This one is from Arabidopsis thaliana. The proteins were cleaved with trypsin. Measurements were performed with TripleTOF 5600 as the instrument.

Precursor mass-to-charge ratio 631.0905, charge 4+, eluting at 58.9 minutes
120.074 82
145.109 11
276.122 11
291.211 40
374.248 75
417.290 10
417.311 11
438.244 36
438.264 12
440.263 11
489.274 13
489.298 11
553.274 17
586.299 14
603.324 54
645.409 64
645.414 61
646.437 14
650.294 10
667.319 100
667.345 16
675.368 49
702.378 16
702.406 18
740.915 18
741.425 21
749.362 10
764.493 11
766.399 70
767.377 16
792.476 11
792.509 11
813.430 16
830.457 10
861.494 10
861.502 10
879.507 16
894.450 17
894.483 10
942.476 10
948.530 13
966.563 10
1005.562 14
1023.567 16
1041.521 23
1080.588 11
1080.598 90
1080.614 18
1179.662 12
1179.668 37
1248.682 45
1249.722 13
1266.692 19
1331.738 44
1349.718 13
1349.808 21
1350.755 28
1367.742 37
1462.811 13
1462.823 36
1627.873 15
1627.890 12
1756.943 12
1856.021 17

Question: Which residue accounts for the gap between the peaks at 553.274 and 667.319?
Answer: Between the peaks lies a gap of 114.045, matching asparagine (N), for which the residue mass is 114.043.

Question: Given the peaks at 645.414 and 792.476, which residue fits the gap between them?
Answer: The observed gap, 147.062, agrees with the residue mass of phenylalanine (F), 147.068.

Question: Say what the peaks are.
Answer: y4 at 667.319, y5 at 766.399, b3 at 645.414, y4-CH4SO at 603.324, b11-H2O++ at 675.368, b10-H2O at 1248.682, y1 at 291.211, b11 at 1367.742, y2 at 438.244, y7 at 1041.521, b10 at 1266.692, b12++ at 740.915, y6 at 894.450, y3 at 553.274, b7 at 1023.567, b5 at 879.507, b7-H2O at 1005.562, b6-H2O at 948.530, b11-H2O at 1349.718, b12-H2O at 1462.811, b13 at 1627.890, b9 at 1179.662, b1 at 417.311, b4 at 792.476, b8 at 1080.588, a4 at 764.493, cleaved tag at 145.109, b5++ at 440.263, y5-NH3 at 749.362, y4-NH3 at 650.294, b5-H2O at 861.502, b6 at 966.563

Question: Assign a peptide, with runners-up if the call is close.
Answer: (+144.10)-K(+144.10)LDFSSGGVSTIFQVNDM(+15.99)K(+144.10)
Probability: 99%

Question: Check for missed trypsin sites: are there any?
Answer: Cleavage did not occur after K1; the total is 1.

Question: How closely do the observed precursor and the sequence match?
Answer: That is an error of +2.8 ppm, since the calculated m/z is 631.0888.